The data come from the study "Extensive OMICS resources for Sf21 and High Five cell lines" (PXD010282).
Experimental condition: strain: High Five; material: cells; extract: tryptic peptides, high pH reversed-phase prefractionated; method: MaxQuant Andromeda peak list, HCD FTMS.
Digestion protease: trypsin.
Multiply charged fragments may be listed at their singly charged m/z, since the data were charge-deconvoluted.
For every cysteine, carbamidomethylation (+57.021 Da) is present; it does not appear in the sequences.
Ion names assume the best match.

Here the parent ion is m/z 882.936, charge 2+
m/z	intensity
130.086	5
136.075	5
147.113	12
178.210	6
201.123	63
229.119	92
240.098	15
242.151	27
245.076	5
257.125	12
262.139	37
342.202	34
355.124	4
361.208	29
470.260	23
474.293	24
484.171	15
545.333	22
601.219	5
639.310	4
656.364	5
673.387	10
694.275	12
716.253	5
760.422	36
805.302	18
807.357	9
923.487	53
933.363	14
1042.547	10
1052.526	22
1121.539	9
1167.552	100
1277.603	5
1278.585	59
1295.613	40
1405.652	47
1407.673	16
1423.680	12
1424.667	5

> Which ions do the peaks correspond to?
y1 +K 147.113, y2 +D 262.139, y3 +V 361.208, y4 +L 474.293, y5 +A 545.333, y6 +Q 673.387, y7 +S 760.422, y8 +Y 923.487, y9 +E 1052.526, y10 +N[+0.9840] 1167.552, y11 +Q 1295.613, y12 +Q 1423.680, b2 +DL 229.119, b3 +I 342.202, b4 +Q 470.260, y1-NH3 130.086, y6-NH3 656.364, y11-H2O 1277.603, y11-NH3 1278.585, y11-H2O++ 639.310, y12-H2O 1405.652, a2 201.123, internal IQ 242.151, internal N[+0.9840]E 245.076, internal QQ 257.125, immonium Y 136.075

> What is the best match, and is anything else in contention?
DLIQQN[+0.9840]EYSQALVDK
Match probability: 0.99

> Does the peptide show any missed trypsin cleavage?
Missed cleavages: none.

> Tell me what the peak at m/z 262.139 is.
The ion y2 accounts for m/z 262.139: the last 2 residues (DK), charge 1+.

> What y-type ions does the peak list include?
y1, y2, y3, y4, y5, y6, y7, y8, y9, y10, y11 and y12.